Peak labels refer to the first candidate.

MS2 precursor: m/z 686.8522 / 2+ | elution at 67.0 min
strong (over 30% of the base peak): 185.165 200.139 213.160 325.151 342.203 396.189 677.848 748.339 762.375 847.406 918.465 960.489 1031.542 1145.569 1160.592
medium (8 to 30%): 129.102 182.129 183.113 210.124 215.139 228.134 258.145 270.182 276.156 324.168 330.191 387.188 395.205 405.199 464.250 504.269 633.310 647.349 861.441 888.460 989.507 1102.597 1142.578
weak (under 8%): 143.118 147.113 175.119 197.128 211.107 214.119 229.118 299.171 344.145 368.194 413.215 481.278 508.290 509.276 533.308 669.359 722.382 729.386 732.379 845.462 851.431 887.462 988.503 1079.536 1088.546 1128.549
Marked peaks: y1 at 147.113, y2 at 276.156, y3 at 405.199, y4 at 504.269, y5 at 633.310, y6 at 748.339, y7 at 847.406, y8 at 960.489, y10 at 1145.569, b2 at 228.134, b4 at 413.215, y1-H2O at 129.102, y2-H2O at 258.145, y3-H2O at 387.188, y10-NH3 at 1128.549, b2-H2O at 210.124, b2-NH3 at 211.107, b3-H2O at 324.168, b3-NH3 at 325.151, b4-H2O at 395.205, b4-NH3 at 396.189, b5-H2O at 508.290, b5-NH3 at 509.276, b7-H2O at 722.382, b8-H2O at 851.431, b10-H2O at 1079.536, a2 at 200.139, prec-H2O²⁺ at 677.848, int VN at 214.119, int EV at 229.118, int NAI at 299.171, int VDE at 344.145
Top hit: QVNAIVDEVEEK 0.99
Calculated monoisotopic mass: 1371.6882 Da
Matched intensity: 50%
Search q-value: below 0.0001
Species: Mycobacterium tuberculosis
Residues the ladder does not order: Q1-V2, N3-A4
Probably co-isolated: LVEIGVDNATVSR, 2+, precursor 686.88. Ions: y1 at 175.119, b2 at 213.160, b3 at 342.203, y5 at 533.308, y6 at 647.349, y7 at 762.375, y8 at 861.441, y9 at 918.465, y11 at 1160.592

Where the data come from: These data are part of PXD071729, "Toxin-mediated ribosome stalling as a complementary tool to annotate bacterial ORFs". The sample originates from Mycobacterium tuberculosis H37Rv. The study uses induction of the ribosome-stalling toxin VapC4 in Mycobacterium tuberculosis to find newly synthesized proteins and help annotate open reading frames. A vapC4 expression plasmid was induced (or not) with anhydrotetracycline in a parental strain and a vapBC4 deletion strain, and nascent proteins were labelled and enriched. Proteins were digested with trypsin. Instrument: Orbitrap Eclipse.